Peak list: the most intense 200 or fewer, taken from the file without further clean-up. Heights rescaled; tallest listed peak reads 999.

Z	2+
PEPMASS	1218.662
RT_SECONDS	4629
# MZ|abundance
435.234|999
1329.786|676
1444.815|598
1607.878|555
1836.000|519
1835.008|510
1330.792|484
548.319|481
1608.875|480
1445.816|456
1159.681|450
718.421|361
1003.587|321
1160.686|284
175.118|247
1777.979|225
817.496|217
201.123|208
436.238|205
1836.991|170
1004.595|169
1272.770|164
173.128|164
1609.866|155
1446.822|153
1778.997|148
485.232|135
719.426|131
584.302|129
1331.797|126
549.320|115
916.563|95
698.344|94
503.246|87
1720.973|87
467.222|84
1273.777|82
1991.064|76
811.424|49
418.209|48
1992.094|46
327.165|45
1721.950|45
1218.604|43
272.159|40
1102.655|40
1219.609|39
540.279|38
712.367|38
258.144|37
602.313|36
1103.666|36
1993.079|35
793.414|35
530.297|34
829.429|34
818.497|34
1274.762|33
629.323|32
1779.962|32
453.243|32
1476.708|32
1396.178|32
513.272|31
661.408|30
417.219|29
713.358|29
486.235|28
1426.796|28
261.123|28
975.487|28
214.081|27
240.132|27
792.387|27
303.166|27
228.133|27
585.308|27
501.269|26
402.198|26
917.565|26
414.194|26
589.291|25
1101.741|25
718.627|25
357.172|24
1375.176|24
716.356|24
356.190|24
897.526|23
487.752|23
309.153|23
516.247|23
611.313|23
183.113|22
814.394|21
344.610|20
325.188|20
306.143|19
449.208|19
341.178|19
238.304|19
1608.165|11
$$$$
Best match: TVASSGVGGLYN(+0.98)GIGVSVVGIIPYR (prob. 0.99)
Molecular formula: C110H178N28O34; Matched intensity: 89%; Cleavages seen: 20 of 24; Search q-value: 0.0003; Order taken from the database: T1-V2, S4-G6, P23-Y24
Fragment annotation: {"435.234": "y_3", "1329.786": "y_13", "1444.815": "y_14", "1607.878": "y_15", "1836.000": "y_18 13C", "1835.008": "y_18", "1330.792": "y_13 13C", "548.319": "y_4", "1608.875": "y_15 13C", "1445.816": "y_14 13C", "1159.681": "y_11", "718.421": "y_6", "1003.587": "y_9", "1160.686": "y_11 13C", "175.118": "y_1", "1777.979": "y_17", "817.496": "y_7", "201.123": "b_2", "436.238": "y_3 13C", "1836.991": "y_18 13C2", "1004.595": "y_9 13C", "1272.770": "y_12", "173.128": "a_2", "1609.866": "y_15 13C2", "1446.822": "y_14 13C2", "1778.997": "y_17 13C", "485.232": "b_6-H2O", "719.426": "y_6 13C", "584.302": "b_7-H2O", "1331.797": "y_13 13C2", "549.320": "y_4 13C", "916.563": "y_8", "698.344": "b_9-H2O", "503.246": "b_6", "1720.973": "y_16", "1273.777": "y_12 13C", "811.424": "b_10-H2O", "418.209": "y_3-NH3", "272.159": "b_3", "1102.655": "y_10", "258.144": "VAS internal", "602.313": "b_7", "1103.666": "y_10 13C", "829.429": "b_10", "818.497": "y_7 13C", "661.408": "y_5", "486.235": "b_6-H2O 13C", "1426.796": "y_14-H2O", "261.123": "PY internal", "240.132": "VAS-H2O internal", "228.133": "GGL internal", "585.308": "b_7-H2O 13C", "917.565": "y_8 13C", "716.356": "b_9", "183.113": "b_2-H2O", "341.178": "b_4-H2O"}

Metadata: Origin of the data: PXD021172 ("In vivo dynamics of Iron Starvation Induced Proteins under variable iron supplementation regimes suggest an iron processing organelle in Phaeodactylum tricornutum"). Sample: Phaeodactylum tricornutum. Sample conditions: material: cells. Proteolysis was carried out with trypsin. The mass spectrometer was Q Exactive Plus.